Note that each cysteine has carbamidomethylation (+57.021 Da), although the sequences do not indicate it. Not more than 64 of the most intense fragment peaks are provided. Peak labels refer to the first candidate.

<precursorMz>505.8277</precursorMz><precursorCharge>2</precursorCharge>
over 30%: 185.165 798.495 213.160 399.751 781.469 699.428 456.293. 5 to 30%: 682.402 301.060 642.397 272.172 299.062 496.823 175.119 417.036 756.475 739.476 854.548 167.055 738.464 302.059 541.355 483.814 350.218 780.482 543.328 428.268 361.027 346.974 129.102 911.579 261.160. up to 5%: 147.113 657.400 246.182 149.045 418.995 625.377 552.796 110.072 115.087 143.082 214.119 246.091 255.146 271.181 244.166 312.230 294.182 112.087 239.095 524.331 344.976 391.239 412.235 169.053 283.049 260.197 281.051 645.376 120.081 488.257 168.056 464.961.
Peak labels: {"175.119": "y1+ +R", "272.172": "y2+ +P", "428.268": "y3+ +R", "541.355": "y4+ +I", "271.181": "y4++", "642.397": "y5+ +T", "699.428": "y6+ +G", "350.218": "y6++", "798.495": "y7+ +V", "399.751": "y7++", "911.579": "y8+ +I", "456.293": "y8++", "213.160": "b2+ +VI", "312.230": "b3+ +V", "739.476": "b7+", "255.146": "y2-NH3+", "524.331": "y4-NH3+", "625.377": "y5-NH3+", "682.402": "y6-NH3+", "780.482": "y7-H2O+", "781.469": "y7-NH3+", "391.239": "y7-NH3++", "185.165": "a2+", "496.823": "precursor-H2O++", "112.087": "imm(R-NH3)"}
Likeliest peptide: VIVGTIRPR
Estimated confidence: secure
Mass error: +1.2 ppm
Share of listed intensity explained: 75%
Protein match: Ras-related protein Rab-34, isoform NARR (RAB34, P0DI83)
Observed mass: 1009.641 Da
Order not shown by the fragments: none

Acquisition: Biological source: Homo sapiens. Protease used: trypsin. The method of fragmentation was HCD.